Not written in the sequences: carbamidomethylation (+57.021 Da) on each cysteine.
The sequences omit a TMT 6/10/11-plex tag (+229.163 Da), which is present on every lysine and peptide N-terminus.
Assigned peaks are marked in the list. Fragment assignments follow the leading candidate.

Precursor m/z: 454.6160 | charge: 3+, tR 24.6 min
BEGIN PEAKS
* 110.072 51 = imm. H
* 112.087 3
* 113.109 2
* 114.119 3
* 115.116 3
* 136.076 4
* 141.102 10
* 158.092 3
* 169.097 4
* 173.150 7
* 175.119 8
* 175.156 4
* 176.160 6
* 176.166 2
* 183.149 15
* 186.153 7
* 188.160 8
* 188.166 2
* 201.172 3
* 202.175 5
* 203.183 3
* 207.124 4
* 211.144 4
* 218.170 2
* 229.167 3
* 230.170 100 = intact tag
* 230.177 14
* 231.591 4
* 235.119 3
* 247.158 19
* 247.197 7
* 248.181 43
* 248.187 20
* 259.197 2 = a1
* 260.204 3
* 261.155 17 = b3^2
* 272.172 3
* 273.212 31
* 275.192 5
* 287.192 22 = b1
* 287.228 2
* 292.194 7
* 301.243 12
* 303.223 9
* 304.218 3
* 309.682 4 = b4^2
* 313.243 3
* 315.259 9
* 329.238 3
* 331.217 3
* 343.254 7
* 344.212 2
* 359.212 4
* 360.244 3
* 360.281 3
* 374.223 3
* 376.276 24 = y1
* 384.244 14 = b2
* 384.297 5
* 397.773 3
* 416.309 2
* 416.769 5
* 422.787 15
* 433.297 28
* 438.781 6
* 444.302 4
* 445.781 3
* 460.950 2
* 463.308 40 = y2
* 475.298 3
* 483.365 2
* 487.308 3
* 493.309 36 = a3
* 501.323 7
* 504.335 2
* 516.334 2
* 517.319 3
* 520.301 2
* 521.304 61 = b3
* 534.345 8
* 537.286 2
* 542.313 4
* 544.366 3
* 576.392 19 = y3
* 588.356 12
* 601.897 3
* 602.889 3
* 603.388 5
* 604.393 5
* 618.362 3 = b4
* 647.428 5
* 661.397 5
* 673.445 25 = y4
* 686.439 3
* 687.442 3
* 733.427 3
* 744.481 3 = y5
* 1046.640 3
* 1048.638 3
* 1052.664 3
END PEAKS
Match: GPHPAPLSK
Confidence in the match: 0.99
Mods: only the fixed ones
Elemental formula: C57[13C]8H106N14[15N]2O15
Theoretical neutral mass: 1360.8233 Da
Mass error: +2.1 ppm
Bond coverage: 8 of 8
Protein's organism: Homo sapiens
Observed mass: 1360.826 Da

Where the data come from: Sample origin: Homo sapiens. Experimental condition: run type: fraction series; material: cells; fraction: 6. Protein digestion was performed with trypsin. Fragmentation by HCD; spectra measured on Q Exactive HF.